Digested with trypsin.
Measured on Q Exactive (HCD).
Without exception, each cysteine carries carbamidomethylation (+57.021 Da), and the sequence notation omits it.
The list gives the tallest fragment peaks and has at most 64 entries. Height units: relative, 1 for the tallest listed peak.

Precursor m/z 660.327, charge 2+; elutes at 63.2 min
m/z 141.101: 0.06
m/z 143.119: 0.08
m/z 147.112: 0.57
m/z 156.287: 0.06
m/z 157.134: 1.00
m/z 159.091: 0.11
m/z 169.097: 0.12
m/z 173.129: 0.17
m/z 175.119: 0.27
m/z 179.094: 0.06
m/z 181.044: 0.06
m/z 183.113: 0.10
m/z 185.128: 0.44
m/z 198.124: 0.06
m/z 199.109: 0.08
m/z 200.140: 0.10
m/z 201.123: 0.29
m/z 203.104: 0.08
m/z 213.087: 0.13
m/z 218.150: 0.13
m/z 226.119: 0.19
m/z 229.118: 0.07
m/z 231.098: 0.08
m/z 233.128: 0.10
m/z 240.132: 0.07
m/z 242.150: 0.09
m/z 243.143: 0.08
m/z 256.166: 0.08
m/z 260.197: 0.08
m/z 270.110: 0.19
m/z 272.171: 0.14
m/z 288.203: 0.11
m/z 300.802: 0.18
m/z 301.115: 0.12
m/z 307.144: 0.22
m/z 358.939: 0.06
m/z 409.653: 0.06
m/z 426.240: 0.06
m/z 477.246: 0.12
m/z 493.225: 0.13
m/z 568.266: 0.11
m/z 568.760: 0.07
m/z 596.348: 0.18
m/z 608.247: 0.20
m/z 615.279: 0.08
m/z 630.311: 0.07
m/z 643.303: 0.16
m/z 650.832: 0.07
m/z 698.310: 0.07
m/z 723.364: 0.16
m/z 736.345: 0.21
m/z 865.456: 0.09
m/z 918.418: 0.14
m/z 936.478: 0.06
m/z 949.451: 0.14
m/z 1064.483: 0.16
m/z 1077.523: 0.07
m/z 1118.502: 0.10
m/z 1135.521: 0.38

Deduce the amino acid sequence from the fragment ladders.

The precursor ion at m/z 660.327 carries charge 2+, so its neutral mass is 1318.639 Da.

y ladder, starting at 19.018 for water plus a proton, read from the C-terminus:
y1 147.112: +128.094 = K
y2 307.144: +160.032 = C(+57.02)
y3 493.225: +186.081 = W
y4 608.247: +115.022 = D
y5 736.345: +128.098 = K
y7 949.451: +213.106 = a gap (could be G + R, or N + V, in either order)
y8 1064.483: +115.032 = D
y9 1135.521: +71.038 = A
MH+ exceeds the last y ion by 184.13, corresponding to a gap (could be A + L/I, in either order)

b ladder, read from the N-terminal end, beginning with a proton (1.007):
b2 185.128: +184.121 = a gap (could be A + L/I, in either order)
b3 256.166: +71.038 = A

That gives (184.121 Da)AD(213.106 Da)KDWCK; these steps do not settle the rest.

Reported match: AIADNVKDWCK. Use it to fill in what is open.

AI accounts for the 184.121 gap (calc. 184.121).
NV accounts for the 213.106 gap (calc. 213.111).
Whole peptide: calculated 1318.634 Da, measured 1318.639.

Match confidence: almost certain, 99%
Matched peaks: 147.112 is y1; 307.144 is y2; 493.225 is y3; 608.247 is y4; 736.345 is y5; 949.451 is y7; 1064.483 is y8; 1135.521 is y9; 568.266 is y9++; 185.128 is b2; 256.166 is b3; 1118.502 is y9-NH3; 157.134 is a2; 301.115 is ADN internal; 159.091 is immonium W